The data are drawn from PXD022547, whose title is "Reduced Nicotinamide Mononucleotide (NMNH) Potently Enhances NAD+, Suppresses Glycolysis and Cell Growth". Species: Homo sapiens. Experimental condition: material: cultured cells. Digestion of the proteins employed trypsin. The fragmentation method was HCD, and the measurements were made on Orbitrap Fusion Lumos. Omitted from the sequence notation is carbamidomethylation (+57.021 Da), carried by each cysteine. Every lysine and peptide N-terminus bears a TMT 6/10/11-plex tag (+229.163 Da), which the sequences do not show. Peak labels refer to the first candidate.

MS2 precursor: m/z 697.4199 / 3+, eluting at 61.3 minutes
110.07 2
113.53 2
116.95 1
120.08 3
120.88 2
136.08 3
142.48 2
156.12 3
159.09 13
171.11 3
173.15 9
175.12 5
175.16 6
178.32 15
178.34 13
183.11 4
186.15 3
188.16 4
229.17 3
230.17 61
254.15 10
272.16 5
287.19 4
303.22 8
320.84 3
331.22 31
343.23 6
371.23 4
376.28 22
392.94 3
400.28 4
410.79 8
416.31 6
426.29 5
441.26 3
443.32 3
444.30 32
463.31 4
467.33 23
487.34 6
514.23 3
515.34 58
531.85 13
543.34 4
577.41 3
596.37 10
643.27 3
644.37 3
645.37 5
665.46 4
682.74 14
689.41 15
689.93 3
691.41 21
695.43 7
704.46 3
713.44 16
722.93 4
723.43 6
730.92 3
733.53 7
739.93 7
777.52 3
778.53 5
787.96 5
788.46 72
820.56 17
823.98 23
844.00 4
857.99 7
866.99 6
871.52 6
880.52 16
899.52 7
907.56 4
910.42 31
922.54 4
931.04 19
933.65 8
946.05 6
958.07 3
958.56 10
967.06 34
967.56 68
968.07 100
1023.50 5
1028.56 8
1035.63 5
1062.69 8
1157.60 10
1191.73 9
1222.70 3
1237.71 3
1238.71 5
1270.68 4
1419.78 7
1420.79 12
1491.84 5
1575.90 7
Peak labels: {"y1 +K": 376.28, "y2 +K": 733.53, "y3 +S": 820.56, "y3++": 410.79, "y4 +L": 933.65, "y4++": 467.33, "y5 +E": 1062.69, "y5++": 531.85, "y6 +E": 1191.73, "y6++": 596.37, "y7++ +W": 689.41, "y8++ +T": 739.93, "y9 +P": 1575.90, "y9++": 788.46, "y10++ +A": 823.98, "y11++ +L": 880.52, "b1 +T": 331.22, "b2 +L": 444.30, "b3 +A": 515.34, "b5 +PT": 713.44, "b6 +W": 899.52, "b7 +E": 1028.56, "b8 +E": 1157.60, "b9 +L": 1270.68, "b11++ +SK": 857.99, "y11-H2O++": 871.52, "b2-H2O": 426.29, "b5-H2O": 695.43, "a1": 303.22, "a2": 416.31, "a3": 487.34, "p-H2O+++": 691.41, "W immonium": 159.09, "cleaved tag": 230.17}
ID: TLAPTWEELSKK
ID confidence: near certain
Modifications: only the fixed ones
Precursor error: -0.6 ppm
Share of listed intensity explained: 52%
Backbone bonds with an ion: 11 of 11
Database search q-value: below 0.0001
Protein: Thioredoxin domain-containing protein 5 (TXNDC5, Q8NBS9)
Stretches of unproven order: none